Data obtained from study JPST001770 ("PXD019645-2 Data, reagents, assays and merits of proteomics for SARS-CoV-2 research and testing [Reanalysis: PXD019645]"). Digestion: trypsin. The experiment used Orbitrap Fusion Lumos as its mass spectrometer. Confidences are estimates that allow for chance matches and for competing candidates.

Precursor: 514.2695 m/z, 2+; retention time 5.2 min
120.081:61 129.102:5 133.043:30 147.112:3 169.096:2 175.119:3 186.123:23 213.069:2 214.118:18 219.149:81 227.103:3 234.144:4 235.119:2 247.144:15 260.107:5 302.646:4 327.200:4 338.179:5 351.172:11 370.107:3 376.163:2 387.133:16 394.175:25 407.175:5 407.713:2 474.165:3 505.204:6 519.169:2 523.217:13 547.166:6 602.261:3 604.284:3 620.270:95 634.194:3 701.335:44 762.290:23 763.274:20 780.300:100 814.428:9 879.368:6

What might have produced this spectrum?
NVIPHEYR (firm, 98%)

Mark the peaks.
y1+ (175.119); a2+ (186.123); b2+ (214.118); y4++ (302.646); b3+ (327.200); y2+ (338.179); y5++ (351.172); y6++ (407.713); y4+ (604.284); y5+ (701.335); y6+ (814.428)
Further peaks fit a co-eluting peptide: FVC(cam)PEC(cam)SK, 2+, precursor 513.72. Ions: y1+ (147.112); y2+ (234.144); b2+ (247.144); y3+ (394.175); b3+ (407.175); y4+ (523.217); y5+ (620.270); y6+ (780.300); y7+ (879.368)